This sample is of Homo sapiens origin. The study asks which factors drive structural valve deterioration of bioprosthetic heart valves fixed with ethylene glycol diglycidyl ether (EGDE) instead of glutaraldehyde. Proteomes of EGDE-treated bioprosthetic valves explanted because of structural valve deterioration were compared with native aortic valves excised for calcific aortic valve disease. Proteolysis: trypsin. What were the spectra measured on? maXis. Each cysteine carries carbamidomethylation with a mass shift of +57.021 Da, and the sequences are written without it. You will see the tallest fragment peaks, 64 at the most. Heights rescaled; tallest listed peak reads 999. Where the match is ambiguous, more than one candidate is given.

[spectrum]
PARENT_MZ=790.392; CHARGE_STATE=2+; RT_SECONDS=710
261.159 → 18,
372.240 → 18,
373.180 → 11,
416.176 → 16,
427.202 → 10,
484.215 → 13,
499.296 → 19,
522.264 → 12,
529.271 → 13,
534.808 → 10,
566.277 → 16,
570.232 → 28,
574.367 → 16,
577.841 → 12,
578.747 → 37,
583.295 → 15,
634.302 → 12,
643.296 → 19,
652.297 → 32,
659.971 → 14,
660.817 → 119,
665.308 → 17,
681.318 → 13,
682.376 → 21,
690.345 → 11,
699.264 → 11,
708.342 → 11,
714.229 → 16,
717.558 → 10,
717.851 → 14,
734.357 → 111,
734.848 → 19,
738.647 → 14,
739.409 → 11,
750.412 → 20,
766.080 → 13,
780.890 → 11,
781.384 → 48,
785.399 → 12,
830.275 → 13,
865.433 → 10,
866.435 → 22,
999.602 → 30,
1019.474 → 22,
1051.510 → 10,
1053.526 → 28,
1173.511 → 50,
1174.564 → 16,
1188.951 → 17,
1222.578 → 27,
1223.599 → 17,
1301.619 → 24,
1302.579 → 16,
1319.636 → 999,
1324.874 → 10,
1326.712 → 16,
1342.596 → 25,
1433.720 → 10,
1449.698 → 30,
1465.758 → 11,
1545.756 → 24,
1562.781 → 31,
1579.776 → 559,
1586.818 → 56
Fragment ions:
m/z 261.159: b2
m/z 499.296: y4
m/z 529.271: b5
m/z 570.232: PGNWD internal
m/z 708.342: b12-H2O(2+)
m/z 750.412: y6
m/z 781.384: precursor-H2O(2+)
m/z 865.433: y7
m/z 1051.510: y8
m/z 1222.578: y10
m/z 1301.619: y11-H2O
m/z 1302.579: y11-NH3
m/z 1319.636: y11
m/z 1579.776: precursor
Proposed peptides:
1) IFPGNWDNHSHKK (prob. 0.99)
Modified residues: none | Molecular formula: C72H102N22O19 | Calculated monoisotopic mass: 1578.7692 Da | Explained intensity: 62% | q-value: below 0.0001 | Protein match: Lactadherin (MFGE8, Q08431) | Protein positions: 343-355 | Neutral mass: 1578.769 Da | Order taken from the database: I1-F2, G4-N5, N8-H9, S10-K13